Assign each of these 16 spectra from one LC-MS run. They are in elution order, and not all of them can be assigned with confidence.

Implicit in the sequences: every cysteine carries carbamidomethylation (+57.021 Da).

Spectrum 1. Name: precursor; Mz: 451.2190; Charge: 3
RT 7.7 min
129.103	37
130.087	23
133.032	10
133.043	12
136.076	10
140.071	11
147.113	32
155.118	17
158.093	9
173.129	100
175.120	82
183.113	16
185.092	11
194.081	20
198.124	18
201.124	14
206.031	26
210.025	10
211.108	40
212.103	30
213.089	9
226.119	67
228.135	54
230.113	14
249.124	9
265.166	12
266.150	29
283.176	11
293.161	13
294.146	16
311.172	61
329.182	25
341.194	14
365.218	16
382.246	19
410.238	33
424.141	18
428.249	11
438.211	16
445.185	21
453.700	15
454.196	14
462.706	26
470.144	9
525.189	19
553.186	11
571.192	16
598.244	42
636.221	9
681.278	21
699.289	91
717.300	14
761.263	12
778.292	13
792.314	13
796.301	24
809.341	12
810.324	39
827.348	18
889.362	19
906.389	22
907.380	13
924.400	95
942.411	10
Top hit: VQTVPQTCD(-h2o)GHK [highly likely, 90%]
Identified fragments:
ion	m/z
y1	147.113
y3	341.194
y4	438.211
y5	598.244
y6	699.289
y7	827.348
y8	924.400
y8^2+	462.706
b2	228.135
b3	329.182
b4	428.249
y1-H2O	129.103
y1-NH3	130.087
y6-H2O	681.278
y7-H2O	809.341
y7-NH3	810.324
y8-H2O	906.389
y8-NH3	907.380
y8-H2O^2+	453.700
b2-NH3	211.108
b3-H2O	311.172
b4-H2O	410.238
internal-TV-CO	173.129
internal-TV-H2O	183.113
internal-PQ-CO	198.124
internal-TV	201.124
internal-QT-H2O	212.103
internal-PQ	226.119
internal-QT	230.113
immonium C(cam)	133.043

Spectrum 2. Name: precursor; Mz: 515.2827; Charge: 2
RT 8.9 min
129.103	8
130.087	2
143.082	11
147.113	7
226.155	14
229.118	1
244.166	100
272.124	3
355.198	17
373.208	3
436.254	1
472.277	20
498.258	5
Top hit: NNEWKLPK at M+1 [more likely than not, 65%]
Identified fragments:
ion	m/z
y1	147.113
y2	244.166
y1-H2O	129.103
y1-NH3	130.087
y2-H2O	226.155

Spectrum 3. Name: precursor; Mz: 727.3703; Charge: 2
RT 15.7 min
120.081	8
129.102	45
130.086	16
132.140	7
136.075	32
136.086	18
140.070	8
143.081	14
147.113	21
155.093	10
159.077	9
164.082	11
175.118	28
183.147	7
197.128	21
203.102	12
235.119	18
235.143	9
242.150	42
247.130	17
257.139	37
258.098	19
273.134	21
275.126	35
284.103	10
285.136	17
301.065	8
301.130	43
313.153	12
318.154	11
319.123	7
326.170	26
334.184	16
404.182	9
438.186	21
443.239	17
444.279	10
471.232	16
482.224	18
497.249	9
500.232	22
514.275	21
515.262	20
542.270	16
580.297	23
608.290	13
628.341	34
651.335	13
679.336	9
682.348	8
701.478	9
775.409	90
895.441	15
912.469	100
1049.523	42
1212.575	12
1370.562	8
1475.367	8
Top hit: AAVYHHFISD(-h2o)GVR [about even, 60%]; AAVYHHFIS(-h2o)DGVR [less likely, 25%]
Identified fragments (top candidate):
ion	m/z
y1	175.118
y5	515.262
y6	628.341
y7	775.409
y8	912.469
y9	1049.523
y10	1212.575
b2	143.081
b3	242.150
b5	542.270
b6	679.336
y5-H2O	497.249
y8-NH3	895.441
a5	514.275
a6	651.335
internal-HH-CO	247.130
internal-HF-CO	257.139
internal-YH-CO	273.134
internal-HH	275.126
internal-HF	285.136
internal-YH	301.130
internal-YHH	438.186
internal-AVYH	471.232
immonium F	120.081
immonium Y	136.075

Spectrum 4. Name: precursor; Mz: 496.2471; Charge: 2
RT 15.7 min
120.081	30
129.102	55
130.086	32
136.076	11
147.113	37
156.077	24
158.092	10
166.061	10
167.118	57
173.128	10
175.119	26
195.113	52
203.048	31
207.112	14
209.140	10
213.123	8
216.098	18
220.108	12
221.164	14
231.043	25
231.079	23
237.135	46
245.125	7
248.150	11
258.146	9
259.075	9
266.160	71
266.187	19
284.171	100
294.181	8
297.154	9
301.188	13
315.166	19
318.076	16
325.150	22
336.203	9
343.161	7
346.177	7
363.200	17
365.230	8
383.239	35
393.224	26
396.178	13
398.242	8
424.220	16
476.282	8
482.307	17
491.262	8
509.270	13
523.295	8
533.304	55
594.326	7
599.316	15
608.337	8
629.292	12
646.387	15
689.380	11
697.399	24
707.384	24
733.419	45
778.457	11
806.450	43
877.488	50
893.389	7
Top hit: M(ox)E(-h2o)SLGITSR [highly likely, 90%]
Identified fragments:
ion	m/z
y1	175.119
y3	363.200
y4	476.282
y5	533.304
y6	646.387
y7	733.419
b2	259.075
b6	629.292
y1-NH3	158.092
y2-NH3	245.125
a2	231.079

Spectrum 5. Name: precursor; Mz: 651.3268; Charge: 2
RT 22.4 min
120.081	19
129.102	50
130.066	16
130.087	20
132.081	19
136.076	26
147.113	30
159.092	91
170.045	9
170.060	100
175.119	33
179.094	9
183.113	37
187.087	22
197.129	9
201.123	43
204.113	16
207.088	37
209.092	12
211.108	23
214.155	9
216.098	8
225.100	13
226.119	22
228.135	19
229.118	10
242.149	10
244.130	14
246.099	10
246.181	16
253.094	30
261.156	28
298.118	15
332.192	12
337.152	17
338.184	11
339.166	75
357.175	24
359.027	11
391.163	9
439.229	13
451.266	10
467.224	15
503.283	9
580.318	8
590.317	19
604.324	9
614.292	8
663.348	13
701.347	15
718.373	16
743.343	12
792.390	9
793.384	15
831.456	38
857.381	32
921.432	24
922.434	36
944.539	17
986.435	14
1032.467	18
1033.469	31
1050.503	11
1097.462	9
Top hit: HS(fo)TIFENLANK [about even, 45%]; HST(fo)IFENLANK [less likely, 35%]
Identified fragments (top candidate):
ion	m/z
y1	147.113
y2	261.156
y3	332.192
b2	253.094
b4	467.224
b5	614.292
b6	743.343
b7	857.381
y1-H2O	129.102
y1-NH3	130.087
y2-NH3	244.130
a2	225.100
a4	439.229
immonium F	120.081

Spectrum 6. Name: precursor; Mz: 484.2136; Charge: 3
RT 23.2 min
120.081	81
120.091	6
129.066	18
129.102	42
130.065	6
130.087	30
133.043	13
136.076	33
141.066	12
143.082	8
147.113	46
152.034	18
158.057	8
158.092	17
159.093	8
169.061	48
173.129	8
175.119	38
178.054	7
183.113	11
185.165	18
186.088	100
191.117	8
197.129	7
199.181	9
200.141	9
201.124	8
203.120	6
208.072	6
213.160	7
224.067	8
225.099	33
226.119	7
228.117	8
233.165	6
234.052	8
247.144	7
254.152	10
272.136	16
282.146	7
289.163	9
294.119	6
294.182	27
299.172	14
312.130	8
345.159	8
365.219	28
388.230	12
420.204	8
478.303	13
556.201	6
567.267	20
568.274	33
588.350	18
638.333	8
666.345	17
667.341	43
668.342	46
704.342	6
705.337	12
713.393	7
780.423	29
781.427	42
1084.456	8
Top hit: (carb)-VSHSEDDCLAFK [highly likely, 85%]
Identified fragments:
ion	m/z
y1	147.113
y2	294.182
y3	365.219
y3^2+	183.113
y4	478.303
y5	638.333
y9	1084.456
b1	143.082
y1-H2O	129.102
y1-NH3	130.087
internal-SHS-H2O	294.119
internal-SHS	312.130
internal-CLA	345.159
immonium F	120.081
immonium C(cam)	133.043

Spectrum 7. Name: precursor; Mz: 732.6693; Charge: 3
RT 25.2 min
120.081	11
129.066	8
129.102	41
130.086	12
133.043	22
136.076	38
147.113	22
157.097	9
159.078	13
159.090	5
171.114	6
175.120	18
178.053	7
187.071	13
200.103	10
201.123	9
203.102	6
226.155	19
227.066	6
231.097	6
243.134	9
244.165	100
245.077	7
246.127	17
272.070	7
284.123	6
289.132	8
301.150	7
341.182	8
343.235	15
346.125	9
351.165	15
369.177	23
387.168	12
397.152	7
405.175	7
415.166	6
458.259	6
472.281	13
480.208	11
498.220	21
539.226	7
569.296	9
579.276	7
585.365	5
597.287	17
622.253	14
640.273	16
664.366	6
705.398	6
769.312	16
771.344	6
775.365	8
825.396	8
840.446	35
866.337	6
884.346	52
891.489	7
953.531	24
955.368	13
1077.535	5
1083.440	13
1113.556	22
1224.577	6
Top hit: KCSYTEDAQCID(-h2o)GTIEVPK [about even, 55%]; KCSYTEDAQCIDGT(-h2o)IEVPK [less likely, 30%]
Identified fragments (top candidate):
ion	m/z
y1	147.113
y2	244.165
y3	343.235
y4	472.281
y5	585.365
y8	840.446
y9	953.531
y10	1113.556
b2	289.132
b4	539.226
b5	640.273
b6	769.312
b7	884.346
b8	955.368
b9	1083.440
y1-H2O	129.102
y1-NH3	130.086
y2-H2O	226.155
y11-NH3	1224.577
b7-H2O	866.337
internal-GT	159.078
internal-DA	187.071
internal-AQ	200.103
internal-TE-CO	203.102
internal-ED-H2O	227.066
internal-TE	231.097
internal-IE	243.134
internal-ED	245.077
internal-TED	346.125
internal-ID(-h2o)GT	369.177
immonium C(cam)	133.043
immonium Y	136.076

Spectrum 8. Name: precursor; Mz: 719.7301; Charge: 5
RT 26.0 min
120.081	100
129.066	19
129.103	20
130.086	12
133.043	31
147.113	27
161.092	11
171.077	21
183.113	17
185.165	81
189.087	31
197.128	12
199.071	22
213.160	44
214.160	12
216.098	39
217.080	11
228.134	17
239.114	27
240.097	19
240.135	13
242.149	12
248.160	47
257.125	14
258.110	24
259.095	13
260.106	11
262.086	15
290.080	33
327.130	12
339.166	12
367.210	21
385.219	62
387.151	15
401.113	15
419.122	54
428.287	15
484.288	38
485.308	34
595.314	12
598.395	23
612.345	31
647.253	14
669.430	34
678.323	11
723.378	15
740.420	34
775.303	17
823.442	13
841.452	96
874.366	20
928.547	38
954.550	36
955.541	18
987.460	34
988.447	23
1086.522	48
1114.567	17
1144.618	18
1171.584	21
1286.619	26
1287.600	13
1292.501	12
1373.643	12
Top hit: VLNCDKQEVCEEFSQQLNSN(deam)GCITQQVHTK [highly likely, 90%]
Identified fragments:
ion	m/z
y1	147.113
y2	248.160
y3	385.219
y4	484.288
y5	612.345
y7	841.452
y9	1114.567
y10	1171.584
y11	1286.619
y12	1373.643
b2	213.160
b8	987.460
b9	1086.522
y1-H2O	129.103
y1-NH3	130.086
y3-H2O	367.210
y5-NH3	595.314
y6-NH3	723.378
y7-H2O	823.442
y12-H2O^2+	678.323
a2	185.165
internal-SQ	216.098
internal-LN	228.134
internal-HT	239.114
internal-QE-H2O	240.097
internal-QL	242.149
internal-QQ	257.125
internal-QE	258.110
internal-VC	260.106
internal-CE-CO	262.086
internal-CE	290.080
internal-CEE-H2O	401.113
internal-CEE	419.122
immonium F	120.081
immonium C(cam)	133.043
b2 M+1	214.160

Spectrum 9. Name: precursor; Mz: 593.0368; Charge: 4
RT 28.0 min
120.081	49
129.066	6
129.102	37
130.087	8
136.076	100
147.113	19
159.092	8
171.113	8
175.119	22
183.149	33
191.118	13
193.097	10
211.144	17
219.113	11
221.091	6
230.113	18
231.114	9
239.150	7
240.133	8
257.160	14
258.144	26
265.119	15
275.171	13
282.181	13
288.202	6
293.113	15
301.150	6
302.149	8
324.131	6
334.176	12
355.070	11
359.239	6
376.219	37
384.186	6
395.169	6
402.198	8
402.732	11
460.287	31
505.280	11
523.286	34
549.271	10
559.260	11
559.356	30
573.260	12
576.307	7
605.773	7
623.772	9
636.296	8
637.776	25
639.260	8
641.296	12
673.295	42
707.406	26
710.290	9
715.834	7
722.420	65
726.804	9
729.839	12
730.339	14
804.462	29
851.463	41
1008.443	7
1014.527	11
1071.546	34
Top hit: KGDTFSCM(diox)VGHEALPLAFTQK [highly likely, 85%]
Identified fragments:
ion	m/z
y1	147.113
y2	275.171
y3	376.219
y4	523.286
y6	707.406
y7	804.462
y7^2+	402.732
b3	301.150
b4	402.198
b5	549.271
b6	636.296
y1-H2O	129.102
y1-NH3	130.087
y2-H2O	257.160
y2-NH3	258.144
y4-H2O	505.280
y5-H2O	576.307
b4-H2O	384.186
internal-ALP	282.181
internal-GHE	324.131
internal-GHEA	395.169
immonium F	120.081

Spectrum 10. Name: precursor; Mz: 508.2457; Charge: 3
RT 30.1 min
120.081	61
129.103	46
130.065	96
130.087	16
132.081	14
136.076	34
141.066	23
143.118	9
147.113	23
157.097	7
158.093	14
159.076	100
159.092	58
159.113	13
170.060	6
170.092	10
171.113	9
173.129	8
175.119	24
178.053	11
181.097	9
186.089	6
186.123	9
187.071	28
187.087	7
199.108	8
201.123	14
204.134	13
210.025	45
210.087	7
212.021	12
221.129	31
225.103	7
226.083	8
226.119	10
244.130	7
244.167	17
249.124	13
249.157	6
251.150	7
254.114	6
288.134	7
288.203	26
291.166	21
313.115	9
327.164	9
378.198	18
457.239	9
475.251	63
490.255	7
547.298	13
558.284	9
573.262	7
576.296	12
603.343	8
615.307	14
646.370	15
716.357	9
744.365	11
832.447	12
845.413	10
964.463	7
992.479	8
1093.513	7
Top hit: DASGVTFT(-h2o)WTPSSGK [about even, 50%]; DASGVTFTWT(-h2o)PSSGK [less likely, 30%]; DASGVT(-h2o)FTWTPSSGK [less likely, 5%]
Identified fragments (top candidate):
ion	m/z
y1	147.113
y2	204.134
y3	291.166
y4	378.198
y5	475.251
y6	576.296
y8	845.413
y9	992.479
b2	187.071
y1-H2O	129.103
y1-NH3	130.087
y2-H2O	186.123
y5-H2O	457.239
y6-H2O	558.284
y7-H2O	744.365
b4-H2O	313.115
a2	159.076
internal-GV	157.097
internal-TP-CO	171.113
internal-VT-CO	173.129
internal-TP-H2O	181.097
internal-TP	199.108
internal-VT	201.123
internal-TF-CO	221.129
internal-SGV-H2O	226.119
internal-SGV	244.130
internal-TF	249.124
internal-WT	288.134
immonium F	120.081
immonium W	159.092

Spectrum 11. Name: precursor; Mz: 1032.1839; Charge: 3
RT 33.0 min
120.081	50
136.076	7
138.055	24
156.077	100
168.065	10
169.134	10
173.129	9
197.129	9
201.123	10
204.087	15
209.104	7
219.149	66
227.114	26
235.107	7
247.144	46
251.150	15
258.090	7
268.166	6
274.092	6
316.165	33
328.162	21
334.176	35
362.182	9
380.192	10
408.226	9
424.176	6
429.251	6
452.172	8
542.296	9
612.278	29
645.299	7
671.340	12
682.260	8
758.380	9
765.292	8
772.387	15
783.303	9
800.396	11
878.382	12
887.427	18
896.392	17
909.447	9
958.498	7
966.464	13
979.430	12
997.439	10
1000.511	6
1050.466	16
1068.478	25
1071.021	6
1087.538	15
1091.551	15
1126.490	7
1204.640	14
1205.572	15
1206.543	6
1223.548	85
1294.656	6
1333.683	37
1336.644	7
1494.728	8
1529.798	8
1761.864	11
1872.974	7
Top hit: VFSLSGSYIHLEPVAGTLPCGHTETITAH [almost certain, 99%]
Identified fragments:
ion	m/z
y1	156.077
y2	227.114
y3	328.162
y5	542.296
y6	671.340
y7	772.387
y8	909.447
y9	966.464
y10	1126.490
y11	1223.548
y11^2+	612.278
y12	1336.644
y17	1761.864
y20^2+	1071.021
b2	247.144
b3	334.176
b10	1091.551
b11	1204.640
b12	1333.683
b14	1529.798
y2-H2O	209.104
b3-H2O	316.165
b4-H2O	429.251
a2	219.149
internal-PV-CO	169.134
internal-SL-CO	173.129
internal-PV	197.129
internal-SL	201.123
internal-FS	235.107
internal-IH	251.150
internal-PC	258.090
internal-PVA	268.166
internal-HLE-H2O	362.182
internal-HLE	380.192
internal-PCGH	452.172
internal-PCGHTE	682.260
immonium F	120.081
immonium Y	136.076

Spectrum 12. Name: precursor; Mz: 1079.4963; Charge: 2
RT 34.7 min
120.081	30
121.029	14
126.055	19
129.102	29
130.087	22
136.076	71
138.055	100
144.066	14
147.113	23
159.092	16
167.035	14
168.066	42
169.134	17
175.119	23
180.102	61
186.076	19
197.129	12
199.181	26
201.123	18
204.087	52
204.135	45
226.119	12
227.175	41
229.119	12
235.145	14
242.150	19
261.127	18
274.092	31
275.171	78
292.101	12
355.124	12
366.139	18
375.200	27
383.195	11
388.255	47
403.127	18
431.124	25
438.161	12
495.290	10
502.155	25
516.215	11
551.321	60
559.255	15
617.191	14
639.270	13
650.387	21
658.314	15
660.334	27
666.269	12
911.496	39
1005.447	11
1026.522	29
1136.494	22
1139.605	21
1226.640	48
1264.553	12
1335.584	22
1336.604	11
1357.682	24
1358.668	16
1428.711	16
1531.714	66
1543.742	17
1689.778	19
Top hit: IM(ox)N(-nh3)GEADAMSLDGGFVYIAGK [more likely than not, 70%]
Identified fragments:
ion	m/z
y1	147.113
y2	204.135
y3	275.171
y4	388.255
y5	551.321
y6	650.387
y9	911.496
y10	1026.522
y11	1139.605
y12	1226.640
y13	1357.682
y14	1428.711
y15	1543.742
b2	261.127
y1-H2O	129.102
y1-NH3	130.087
b2-CH4SO	197.129
b7-CH4SO	666.269
internal-IAG	242.150
internal-N(-nh3)GEA	355.124
internal-M(ox)N(-nh3)GE	431.124
immonium F	120.081
immonium Y	136.076

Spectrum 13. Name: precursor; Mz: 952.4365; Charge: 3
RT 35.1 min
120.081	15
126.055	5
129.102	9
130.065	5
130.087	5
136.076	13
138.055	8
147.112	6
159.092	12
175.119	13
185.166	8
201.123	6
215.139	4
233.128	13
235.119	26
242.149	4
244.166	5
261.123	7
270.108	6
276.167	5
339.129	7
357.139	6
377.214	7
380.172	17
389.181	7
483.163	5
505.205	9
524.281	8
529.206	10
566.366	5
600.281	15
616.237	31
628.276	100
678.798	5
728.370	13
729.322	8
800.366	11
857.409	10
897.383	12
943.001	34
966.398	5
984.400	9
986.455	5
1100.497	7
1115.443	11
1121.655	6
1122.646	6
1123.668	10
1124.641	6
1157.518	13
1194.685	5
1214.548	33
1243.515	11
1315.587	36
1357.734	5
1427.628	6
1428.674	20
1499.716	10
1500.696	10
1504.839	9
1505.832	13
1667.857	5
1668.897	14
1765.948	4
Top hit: M(ox)GPSSAVPGD(-h2o)SMQLAITGGNEEGFFTTR [less likely, 30%]; M(ox)GPS(-h2o)SAVPGDSMQLAITGGNEEGFFTTR [less likely, 25%]; M(ox)GPSS(-h2o)AVPGDSMQLAITGGNEEGFFTTR [less likely, 25%]
Identified fragments (top candidate):
ion	m/z
y1	175.119
y2	276.167
y3	377.214
y4	524.281
y6	728.370
y7	857.409
y8	986.455
y9	1100.497
y10	1157.518
y11	1214.548
y12	1315.587
y13	1428.674
y14	1499.716
b9	800.366
b10	897.383
b11	984.400
b12	1115.443
b13	1243.515
b15	1427.628
b6-H2O	529.206
b7-H2O	628.276
b11-H2O	966.398
internal-IT	215.139
internal-QL	242.149
internal-PGD(-h2o)S	339.129
immonium F	120.081

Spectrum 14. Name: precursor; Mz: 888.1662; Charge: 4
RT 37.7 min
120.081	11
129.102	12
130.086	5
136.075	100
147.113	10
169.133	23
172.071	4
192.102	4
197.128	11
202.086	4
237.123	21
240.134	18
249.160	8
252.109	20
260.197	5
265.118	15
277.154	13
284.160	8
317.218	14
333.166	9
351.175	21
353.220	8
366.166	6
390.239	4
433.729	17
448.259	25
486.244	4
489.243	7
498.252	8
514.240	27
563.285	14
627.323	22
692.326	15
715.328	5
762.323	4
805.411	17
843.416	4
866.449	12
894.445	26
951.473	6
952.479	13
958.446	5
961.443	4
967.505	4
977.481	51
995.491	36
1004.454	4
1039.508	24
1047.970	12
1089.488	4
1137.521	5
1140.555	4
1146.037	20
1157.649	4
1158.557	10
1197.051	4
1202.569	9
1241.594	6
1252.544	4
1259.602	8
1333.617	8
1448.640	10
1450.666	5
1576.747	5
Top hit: HNVYIN(-nh3)GITYTPVSSTNEKDMYSFLEDMGLK [more likely than not, 70%]
Identified fragments:
ion	m/z
y1	147.113
y2	260.197
y3	317.218
y4	448.259
y5	563.285
y6	692.326
y7	805.411
y8	952.479
y9	1039.508
y10	1202.569
y11	1333.617
y12	1448.640
y13	1576.747
y17^2+	1004.454
y18^2+	1047.970
y20^2+	1146.037
b2	252.109
b3	351.175
b4	514.240
b5	627.323
b8	894.445
b9	995.491
b9^2+	498.252
b10	1158.557
b11	1259.602
y1-H2O	129.102
y1-NH3	130.086
y20-NH3^2+	1137.521
b3-H2O	333.166
b9-H2O	977.481
b9-H2O^2+	489.243
b10-H2O	1140.555
b11-H2O	1241.594
a4	486.244
a8	866.449
a9	967.505
internal-PV-CO	169.133
internal-PV	197.128
internal-TY-CO	237.123
internal-YI-CO	249.160
internal-TY	265.118
internal-YI	277.154
internal-PVS	284.160
internal-TYT	366.166
immonium F	120.081
immonium Y	136.075

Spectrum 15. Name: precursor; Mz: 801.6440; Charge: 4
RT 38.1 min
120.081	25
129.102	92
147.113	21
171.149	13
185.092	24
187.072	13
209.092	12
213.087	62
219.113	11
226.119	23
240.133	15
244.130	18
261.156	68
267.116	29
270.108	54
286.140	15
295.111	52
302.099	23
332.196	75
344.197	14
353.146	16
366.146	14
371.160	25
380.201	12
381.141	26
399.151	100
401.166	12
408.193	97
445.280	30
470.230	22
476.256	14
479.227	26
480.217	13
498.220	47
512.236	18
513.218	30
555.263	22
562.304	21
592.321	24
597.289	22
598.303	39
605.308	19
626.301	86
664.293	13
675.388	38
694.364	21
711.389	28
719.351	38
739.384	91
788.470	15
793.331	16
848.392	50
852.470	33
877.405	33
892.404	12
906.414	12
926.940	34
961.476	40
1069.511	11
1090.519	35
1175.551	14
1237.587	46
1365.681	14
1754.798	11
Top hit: M(ox)FIFAILPDGEVVGDSEKFEIENCLANK at M+2 [almost certain, 99%]
Identified fragments:
ion	m/z
y1	147.113
y2	261.156
y3	332.196
y4	445.280
y5	605.308
y6	719.351
y7	848.392
y8	961.476
y9	1090.519
y10	1237.587
y11	1365.681
y15^2+	877.405
y16^2+	926.940
y19^2+	1069.511
y21^2+	1175.551
b2	295.111
b3	408.193
b4	555.263
b5	626.301
b6	739.384
b7	852.470
y1-H2O	129.102
y2-NH3	244.130
b3-CH4SO	344.197
b5-CH4SO	562.304
b6-CH4SO	675.388
b7-CH4SO	788.470
a2	267.116
a3	380.201
a5	598.303
a6	711.389
internal-PD-CO	185.092
internal-GE	187.072
internal-PD	213.087
internal-FA	219.113
internal-PDG	270.108
internal-GEV	286.140
internal-DGE	302.099
internal-PDGE	399.151
internal-DGEV	401.166
internal-PDGEV	498.220
internal-PDGEVV	597.289
immonium F	120.081

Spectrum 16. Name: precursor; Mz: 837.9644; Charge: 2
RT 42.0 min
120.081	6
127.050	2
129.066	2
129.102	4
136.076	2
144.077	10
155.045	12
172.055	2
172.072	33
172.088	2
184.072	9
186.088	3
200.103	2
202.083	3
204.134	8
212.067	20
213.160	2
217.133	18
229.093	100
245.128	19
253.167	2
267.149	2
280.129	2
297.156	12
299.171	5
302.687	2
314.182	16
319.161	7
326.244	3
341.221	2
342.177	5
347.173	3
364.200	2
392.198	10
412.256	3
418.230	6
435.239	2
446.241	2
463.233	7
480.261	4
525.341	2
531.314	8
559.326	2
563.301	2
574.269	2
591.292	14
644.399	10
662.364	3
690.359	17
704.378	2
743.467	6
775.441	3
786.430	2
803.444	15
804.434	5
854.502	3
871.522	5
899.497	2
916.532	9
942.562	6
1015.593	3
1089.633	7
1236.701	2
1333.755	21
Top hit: (carb)-QGIPFFAQVLLVDGK [highly likely, 90%]
Identified fragments:
ion	m/z
y2	204.134
y3	319.161
y4	418.230
y5	531.314
y6	644.399
y7	743.467
y8	871.522
y9	942.562
y10	1089.633
y11	1236.701
y12	1333.755
b1	172.072
b2	229.093
b3	342.177
y1-H2O	129.102
y8-NH3	854.502
b2-NH3	212.067
a1	144.077
a3	314.182
internal-AQ	200.103
internal-VL	213.160
internal-PF-CO	217.133
internal-PF	245.128
internal-AQV	299.171
internal-VLL	326.244
internal-QVL	341.221
internal-FAQ	347.173
internal-PFF	392.198
internal-AQVL	412.256
internal-FAQV	446.241
internal-PFFA	463.233
internal-PFFAQ	591.292
internal-PFFAQV	690.359
immonium F	120.081

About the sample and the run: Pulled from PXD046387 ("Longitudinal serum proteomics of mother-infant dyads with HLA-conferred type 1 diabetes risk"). The sample was prepared from Homo sapiens. Experimental condition: material: serum; clinical group: HLA-conferred type 1 diabetes risk; time: time of delivery. Protease: trypsin. Fragmentation was carried out by HCD, with Q Exactive HF as the instrument.